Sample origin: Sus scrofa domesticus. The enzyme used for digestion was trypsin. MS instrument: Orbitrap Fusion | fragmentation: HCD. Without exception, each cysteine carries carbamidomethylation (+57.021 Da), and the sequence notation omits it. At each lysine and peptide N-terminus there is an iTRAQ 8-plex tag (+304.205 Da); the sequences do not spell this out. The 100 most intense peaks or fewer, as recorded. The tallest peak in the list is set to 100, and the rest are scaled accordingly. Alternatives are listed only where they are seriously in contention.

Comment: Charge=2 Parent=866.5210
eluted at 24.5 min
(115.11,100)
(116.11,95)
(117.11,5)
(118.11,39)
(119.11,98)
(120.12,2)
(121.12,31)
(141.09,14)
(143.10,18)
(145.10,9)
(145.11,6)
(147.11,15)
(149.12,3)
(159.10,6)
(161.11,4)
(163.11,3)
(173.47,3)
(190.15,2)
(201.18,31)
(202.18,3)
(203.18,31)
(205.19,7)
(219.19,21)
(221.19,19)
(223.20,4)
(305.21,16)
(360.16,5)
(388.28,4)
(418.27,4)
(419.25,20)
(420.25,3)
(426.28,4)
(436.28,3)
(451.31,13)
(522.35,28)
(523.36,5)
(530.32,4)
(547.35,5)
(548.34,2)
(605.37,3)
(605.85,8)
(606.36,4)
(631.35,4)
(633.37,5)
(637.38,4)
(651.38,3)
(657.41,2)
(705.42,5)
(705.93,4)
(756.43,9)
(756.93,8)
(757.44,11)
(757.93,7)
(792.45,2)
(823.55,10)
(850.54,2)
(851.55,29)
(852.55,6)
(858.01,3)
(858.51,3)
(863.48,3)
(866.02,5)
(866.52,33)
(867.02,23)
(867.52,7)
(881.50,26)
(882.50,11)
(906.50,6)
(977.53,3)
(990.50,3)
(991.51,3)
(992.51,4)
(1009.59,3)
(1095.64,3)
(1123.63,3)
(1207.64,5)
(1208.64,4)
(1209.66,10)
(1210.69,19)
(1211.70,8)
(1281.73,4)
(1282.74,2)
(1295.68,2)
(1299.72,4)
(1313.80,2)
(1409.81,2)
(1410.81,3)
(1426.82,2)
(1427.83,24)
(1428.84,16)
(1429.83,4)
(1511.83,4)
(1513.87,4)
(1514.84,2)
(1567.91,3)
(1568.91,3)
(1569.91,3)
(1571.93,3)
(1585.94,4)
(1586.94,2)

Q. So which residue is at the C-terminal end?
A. Residue: lysine (K).

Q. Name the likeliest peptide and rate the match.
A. NKPFDAK (95%)

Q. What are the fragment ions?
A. 115.11 = reporter ion, 116.11 = reporter ion, 117.11 = reporter ion, 118.11 = reporter ion, 119.11 = reporter ion, 120.12 = reporter ion, 121.12 = reporter ion, 419.25 = b(1), 420.25 = b(1) iso1, 451.31 = y(1), 522.35 = y(2), 523.36 = y(2) iso1, 548.34 = b(4)^2, 605.85 = b(5)^2, 606.36 = b(5)^2 iso1, 637.38 = y(3), 657.41 = y(6)^2, 792.45 = internal KPFD, 823.55 = a(2), 851.55 = b(2), 852.55 = b(2) iso1, 858.01 = prec-NH3^2, 858.51 = prec-NH3^2 iso1, 863.48 = y(5)-H2O, 866.52 = prec^2, 867.02 = prec^2 iso1, 867.52 = prec^2 iso2, 881.50 = y(5), 882.50 = y(5) iso1, 1210.69 = b(5), 1211.70 = b(5) iso1, 1281.73 = b(6), 1282.74 = b(6) iso1, 1313.80 = y(6)

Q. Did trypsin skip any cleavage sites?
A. No, none.

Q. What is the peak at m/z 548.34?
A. The signal at m/z 548.34 is annotated b(4)^2: the first 4 residues (NKPF), charge 2+.